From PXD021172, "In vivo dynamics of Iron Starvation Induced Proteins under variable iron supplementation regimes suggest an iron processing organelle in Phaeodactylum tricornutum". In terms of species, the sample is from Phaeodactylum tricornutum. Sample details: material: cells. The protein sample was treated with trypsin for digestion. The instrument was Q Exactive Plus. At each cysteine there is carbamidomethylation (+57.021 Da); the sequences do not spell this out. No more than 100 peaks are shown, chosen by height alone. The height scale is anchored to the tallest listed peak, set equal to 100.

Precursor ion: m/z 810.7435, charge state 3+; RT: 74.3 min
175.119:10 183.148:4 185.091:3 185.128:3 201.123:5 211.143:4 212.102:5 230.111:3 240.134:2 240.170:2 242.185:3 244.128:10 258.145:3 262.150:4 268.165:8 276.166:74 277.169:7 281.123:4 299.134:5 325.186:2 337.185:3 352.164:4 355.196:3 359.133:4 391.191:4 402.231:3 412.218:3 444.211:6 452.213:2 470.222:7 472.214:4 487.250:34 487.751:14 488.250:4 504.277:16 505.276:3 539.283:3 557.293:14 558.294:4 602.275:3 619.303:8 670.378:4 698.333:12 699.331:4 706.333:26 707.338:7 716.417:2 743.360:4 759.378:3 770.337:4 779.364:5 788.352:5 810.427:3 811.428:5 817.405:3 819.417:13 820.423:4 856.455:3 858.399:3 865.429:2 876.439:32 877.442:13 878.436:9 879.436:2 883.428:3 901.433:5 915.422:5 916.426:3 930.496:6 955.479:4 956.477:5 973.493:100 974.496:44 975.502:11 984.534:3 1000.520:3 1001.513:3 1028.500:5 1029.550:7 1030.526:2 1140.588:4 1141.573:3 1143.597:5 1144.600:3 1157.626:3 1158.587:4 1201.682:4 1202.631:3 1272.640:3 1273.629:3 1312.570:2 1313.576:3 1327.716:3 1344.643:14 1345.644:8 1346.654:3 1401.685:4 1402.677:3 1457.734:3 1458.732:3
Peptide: AASSLGDWLKEEGIPGLSDIDTR
Est. probability: 0.99
Runners-up: -
Calculated mass: 2429.2074 Da
Precursor mass error: +0.5 ppm
Intensity explained: 74%
Cleavages seen: 18 of 22
Source protein: Carbamoyl phosphate synthase arginine-specific large chain (PHATRDRAFT_24195, B7GEG8)
Precursor neutral mass: 2429.209 Da
Order taken from the database: A1-S3, S4-G6
Peak labels: 175.119: y1+; 276.166: y2+; 391.191: y3+; 504.277: y4+; 619.303: y5+; 706.333: y6+; 819.417: y7+; 876.439: y8+; 973.493: y9+; 1143.597: y11+; 1272.640: y12+; 1401.685: y13+; 230.111: b3+; 487.250: b6+; 602.275: b7+; 788.352: b8+; 901.433: b9+; 1158.587: b11+; 1344.643: b13+; 1457.734: b14+; 244.128: y4-NH3++; 955.479: y9-H2O+; 956.477: y9-NH3+; 212.102: b3-H2O+; 299.134: b4-H2O+; 412.218: b5-H2O+; 770.337: b8-H2O+; 883.428: b9-H2O+; 183.148: IP-CO internal; 201.123: SL internal; 211.143: IP internal; 240.134: KE-H2O internal; 242.185: LK internal; 258.145: KE internal; 268.165: GIP internal; 325.186: GIPG internal; 355.196: PGLS internal; 359.133: GDW internal; 470.222: PGLSD internal; 472.214: LGDW internal; 277.169: y2+ M+1; 488.250: b6+ M+1; 505.276: y4+ M+1; 707.338: y6+ M+1; 820.423: y7+ M+1; 877.442: y8+ M+1; 974.496: y9+ M+1; 975.502: y9+ M+2; 1144.600: y11+ M+1; 1345.644: b13+ M+1; 1346.654: b13+ M+2; 1402.677: y13+ M+1; 1458.732: b14+ M+1